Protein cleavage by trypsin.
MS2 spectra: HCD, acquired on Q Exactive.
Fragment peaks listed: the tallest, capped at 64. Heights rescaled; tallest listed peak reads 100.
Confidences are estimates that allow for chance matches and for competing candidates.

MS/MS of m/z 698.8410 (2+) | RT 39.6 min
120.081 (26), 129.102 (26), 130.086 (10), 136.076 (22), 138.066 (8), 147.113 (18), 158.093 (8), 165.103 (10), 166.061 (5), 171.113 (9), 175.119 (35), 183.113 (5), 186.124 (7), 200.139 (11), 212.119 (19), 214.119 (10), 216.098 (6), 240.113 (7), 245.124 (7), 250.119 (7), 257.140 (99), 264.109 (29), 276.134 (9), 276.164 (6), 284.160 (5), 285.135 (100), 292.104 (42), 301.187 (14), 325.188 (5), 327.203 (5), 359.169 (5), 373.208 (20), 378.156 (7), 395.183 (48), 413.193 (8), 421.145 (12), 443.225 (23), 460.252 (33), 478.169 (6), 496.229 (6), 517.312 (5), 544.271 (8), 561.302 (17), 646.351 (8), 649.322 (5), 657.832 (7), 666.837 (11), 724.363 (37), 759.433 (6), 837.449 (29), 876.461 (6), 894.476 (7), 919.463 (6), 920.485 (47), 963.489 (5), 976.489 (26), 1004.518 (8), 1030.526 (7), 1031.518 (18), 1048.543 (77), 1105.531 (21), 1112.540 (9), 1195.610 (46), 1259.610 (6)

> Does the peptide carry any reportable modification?
Yes, oxidation on M4.

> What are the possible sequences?
  HFQM(ox)IYTPTSR 99%

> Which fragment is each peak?
120.081 immonium F | 136.076 immonium Y | 158.093 y1-17 | 175.119 y1 | 245.124 y2-17 | 257.140 a2 | 276.134 internal FQ | 285.135 b2 | 395.183 b3-18 | 413.193 b3 | 443.225 y4-17 | 460.252 y4 | 496.229 b4-64 | 544.271 y5-17 | 561.302 y5 | 666.837 precursor-64(2+) | 724.363 y6 | 837.449 y7 | 920.485 y8-64 | 1048.543 y9-64 | 1112.540 y9 | 1195.610 y10-64 | 1259.610 y10

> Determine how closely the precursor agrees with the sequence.
A theoretical m/z of 698.8375 puts the error at +5.0 ppm.